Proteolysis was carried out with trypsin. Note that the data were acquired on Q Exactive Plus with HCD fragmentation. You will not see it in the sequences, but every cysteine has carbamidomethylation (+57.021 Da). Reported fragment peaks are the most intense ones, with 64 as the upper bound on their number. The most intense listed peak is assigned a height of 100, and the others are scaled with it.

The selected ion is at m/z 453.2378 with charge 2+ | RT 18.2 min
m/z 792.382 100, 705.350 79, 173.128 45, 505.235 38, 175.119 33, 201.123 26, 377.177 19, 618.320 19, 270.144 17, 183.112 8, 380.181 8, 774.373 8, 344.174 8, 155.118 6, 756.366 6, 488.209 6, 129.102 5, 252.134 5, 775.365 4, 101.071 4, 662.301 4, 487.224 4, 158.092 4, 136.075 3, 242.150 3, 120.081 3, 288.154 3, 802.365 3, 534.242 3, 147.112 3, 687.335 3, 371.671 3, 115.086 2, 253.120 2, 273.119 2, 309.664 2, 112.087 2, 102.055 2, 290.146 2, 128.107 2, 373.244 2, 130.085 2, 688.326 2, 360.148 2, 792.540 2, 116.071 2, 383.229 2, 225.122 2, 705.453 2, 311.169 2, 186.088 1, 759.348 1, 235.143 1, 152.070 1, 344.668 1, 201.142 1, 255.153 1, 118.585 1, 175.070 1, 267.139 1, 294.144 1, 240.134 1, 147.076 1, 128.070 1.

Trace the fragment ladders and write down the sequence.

The precursor appears at m/z 453.2378 with charge 2+; its neutral mass is 904.461 Da.

The y ions, taken from the C-terminus, build up from water plus a proton (19.018):
y1 175.119: +156.101 = R
y2 290.146: +115.027 = D
y3 377.177: +87.031 = S
y4 505.235: +128.058 = Q
y5 618.320: +113.085 = L/I
y6 705.350: +87.030 = S
y7 792.382: +87.032 = S
Going from the last y ion to the whole peptide (MH+): 113.09 = L/I

The b series is read from the N-terminus and starts from a proton (1.007):
b2 201.123: +200.116 = a gap that fits L/I + S, or T + V (order open)
b3 288.154: +87.031 = S

The spectrum matches ISSLQSDR, whose calculated mass is 904.461 Da. Telling L from I takes more than these masses.

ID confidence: firm
Fragment matches: 792.38 is y(7), 705.35 is y(6), 173.13 is a(2), 505.24 is y(4), 175.12 is y(1), 201.12 is b(2), 377.18 is y(3), 618.32 is y(5), 270.14 is b(3)-H2O, 183.11 is b(2)-H2O, 774.37 is y(7)-H2O, 344.17 is y(6)-H2O++, 488.21 is y(4)-NH3, 101.07 is imm Q, 487.22 is y(4)-H2O, 158.09 is y(1)-NH3, 242.15 is LQ internal, 288.15 is b(3), 687.34 is y(6)-H2O, 253.12 is y(4)++, 273.12 is y(2)-NH3, 309.66 is y(5)++, 112.09 is imm R-NH3, 290.15 is y(2), 688.33 is y(6)-NH3, 360.15 is y(3)-NH3, 383.23 is b(4)-H2O, 344.67 is y(6)-NH3++, 175.07 is SS internal, 147.08 is SS-CO internal